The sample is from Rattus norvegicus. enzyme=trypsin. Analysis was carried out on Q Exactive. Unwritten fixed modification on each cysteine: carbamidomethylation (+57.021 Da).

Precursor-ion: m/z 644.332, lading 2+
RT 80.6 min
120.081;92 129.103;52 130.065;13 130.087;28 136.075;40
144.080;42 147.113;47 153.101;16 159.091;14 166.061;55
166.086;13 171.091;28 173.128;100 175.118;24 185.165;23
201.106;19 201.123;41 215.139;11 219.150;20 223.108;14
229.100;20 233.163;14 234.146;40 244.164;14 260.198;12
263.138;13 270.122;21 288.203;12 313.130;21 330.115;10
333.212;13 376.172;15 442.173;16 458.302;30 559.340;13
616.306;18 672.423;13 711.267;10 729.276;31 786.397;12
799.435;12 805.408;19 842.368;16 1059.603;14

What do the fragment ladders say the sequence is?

Precursor (2+) at m/z 644.332: neutral mass 1286.649 Da.

The y series is read from the C-terminus and starts from water plus a proton (19.018):
y1 147.113: +128.095 = K
y2 234.146: +87.033 = S
y3 333.212: +99.066 = V
Beyond the last y ion, up to the whole peptide (MH+): 954.44 = an unassigned stretch

Start at 1.007 (a proton) and follow the b series from the N-terminus:
b1 166.061: +165.054 = H with the terminal +27.99
b2 313.130: +147.069 = F
b3 442.173: +129.043 = E
b? 729.276: +287.103 = an unassigned stretch
b? 842.368: +113.092 = L/I

Between the cleavages of b 842.368 and y 333.212, by the precursor mass: 113.08 = L/I

What the steps support is (+27.99)-HFE[gap 287.103]LLVSK; they leave the rest open. Mass does not tell L from I, so L stands for either.

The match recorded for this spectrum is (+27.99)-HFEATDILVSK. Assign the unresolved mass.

287.103: ATD, 287.112 by calculation
Calculated mass 1286.651 Da; observed 1286.649 Da.

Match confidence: highly likely, 90%
Fragment matches:
- 147.11: y1 +K
- 234.15: y2 +S
- 333.21: y3 +V
- 166.06: b1 +(+27.99)-H
- 313.13: b2 +F
- 442.17: b3 +E
- 729.28: b6 +ATD
- 842.37: b7 +I
- 129.10: y1-H2O
- 130.09: y1-NH3
- 711.27: b6-H2O
- 120.08: imm. F